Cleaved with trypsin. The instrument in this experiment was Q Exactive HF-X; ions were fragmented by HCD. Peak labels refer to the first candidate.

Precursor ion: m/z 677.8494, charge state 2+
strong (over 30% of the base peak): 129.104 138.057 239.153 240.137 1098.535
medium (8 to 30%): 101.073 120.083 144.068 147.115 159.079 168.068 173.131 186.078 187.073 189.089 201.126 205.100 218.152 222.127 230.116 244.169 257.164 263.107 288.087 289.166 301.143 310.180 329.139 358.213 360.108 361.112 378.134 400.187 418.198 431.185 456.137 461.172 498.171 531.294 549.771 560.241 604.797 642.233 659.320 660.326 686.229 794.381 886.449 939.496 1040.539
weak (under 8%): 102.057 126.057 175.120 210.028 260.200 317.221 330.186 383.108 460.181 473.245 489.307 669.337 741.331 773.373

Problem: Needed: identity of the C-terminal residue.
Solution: Lysine (K).

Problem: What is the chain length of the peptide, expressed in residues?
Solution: Residue count: 11.

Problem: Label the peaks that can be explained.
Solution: 147.115 [y1+ +K]; 244.169 [y2+ +P]; 358.213 [y3+ +N]; 473.245 [y4+ +D]; 659.320 [y5+ +W]; 773.373 [y6+ +N]; 886.449 [y7+ +L]; 1098.535 [y9+ +PD]; 549.771 [y9++]; 257.164 [b2+ +KQ]; 604.797 [b10++]; 129.104 [y1-H2O+]; 239.153 [b2-H2O+]; 240.137 [b2-NH3+]; 669.337 [prec-NH3++]; 741.331 [internal PDLNWD]; 101.073 [imm Q]

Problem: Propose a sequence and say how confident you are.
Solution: KQPDLNWDNPK 0.99

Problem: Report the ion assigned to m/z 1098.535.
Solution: The signal at m/z 1098.535 is annotated y9+: the last 9 residues (PDLNWDNPK), charge 1+.

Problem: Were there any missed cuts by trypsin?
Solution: 1, namely after K1.